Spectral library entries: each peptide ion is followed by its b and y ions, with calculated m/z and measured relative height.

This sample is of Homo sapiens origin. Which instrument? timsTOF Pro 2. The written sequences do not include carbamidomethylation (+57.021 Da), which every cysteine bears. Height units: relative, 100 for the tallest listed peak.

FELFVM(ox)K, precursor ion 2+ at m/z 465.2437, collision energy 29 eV
[294.148,37] = y2
[390.202,42] = b3
[393.217,86] = y3
[537.271,36] = b4
[540.285,85] = y4
[653.369,100] = y5
[782.412,38] = y6

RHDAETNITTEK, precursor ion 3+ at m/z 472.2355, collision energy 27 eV
[409.194,54] = b3
[478.251,36] = y4
[480.231,44] = b4
[591.335,58] = y5
[609.274,100] = b5
[705.378,79] = y6
[710.322,53] = b6
[806.425,47] = y7
[824.365,60] = b7
[935.468,46] = y8
[937.449,52] = b8
[1038.496,55] = b9

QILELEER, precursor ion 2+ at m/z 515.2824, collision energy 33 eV
[304.162,23] = y2
[433.204,31] = y3
[546.288,52] = y4
[597.361,39] = b5
[675.331,31] = y5
[788.415,100] = y6
[901.499,26] = y7